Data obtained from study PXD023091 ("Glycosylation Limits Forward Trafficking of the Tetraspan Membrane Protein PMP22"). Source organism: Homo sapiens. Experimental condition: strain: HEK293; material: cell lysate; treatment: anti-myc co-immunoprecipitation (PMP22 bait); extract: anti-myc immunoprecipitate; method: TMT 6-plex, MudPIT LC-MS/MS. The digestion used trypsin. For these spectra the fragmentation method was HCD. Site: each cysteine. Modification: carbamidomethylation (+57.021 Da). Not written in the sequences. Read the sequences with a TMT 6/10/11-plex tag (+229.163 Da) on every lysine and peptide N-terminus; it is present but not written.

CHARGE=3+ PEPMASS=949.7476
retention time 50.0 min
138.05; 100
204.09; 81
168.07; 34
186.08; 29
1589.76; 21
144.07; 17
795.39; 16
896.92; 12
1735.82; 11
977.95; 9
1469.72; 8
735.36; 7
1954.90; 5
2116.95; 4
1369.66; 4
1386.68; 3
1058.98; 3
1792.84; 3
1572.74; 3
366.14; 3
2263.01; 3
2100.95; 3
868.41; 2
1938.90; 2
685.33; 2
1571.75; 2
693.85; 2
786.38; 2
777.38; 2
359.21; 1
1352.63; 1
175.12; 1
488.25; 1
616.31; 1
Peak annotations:
- ox HexNAc fragment, 138.05
- ox HexNAc, 204.09
- ox HexNAc-2H2O, 168.07
- ox HexNAc-H2O, 186.08
- Y1, 1589.76
- ox HexNAc fragment, 144.07
- Y1^2+, 795.39
- Y2^2+, 896.92
- Y3^2+, 977.95
- Y3, 1954.90
- Y4, 2116.95
- Y0, 1386.68
- Y4^2+, 1058.98
- Y2, 1792.84
- ox HexHexNAc, 366.14
- Y0^2+, 693.85
- b1, 359.21
- y1, 175.12
- b2, 488.25
- b3, 616.31
Putative peptide: EEQFNSTFR, glycosylated (about 1461 Da of glycan, composition uncertain)
Probability correct: 90%
Neutral mass: 2846.221 Da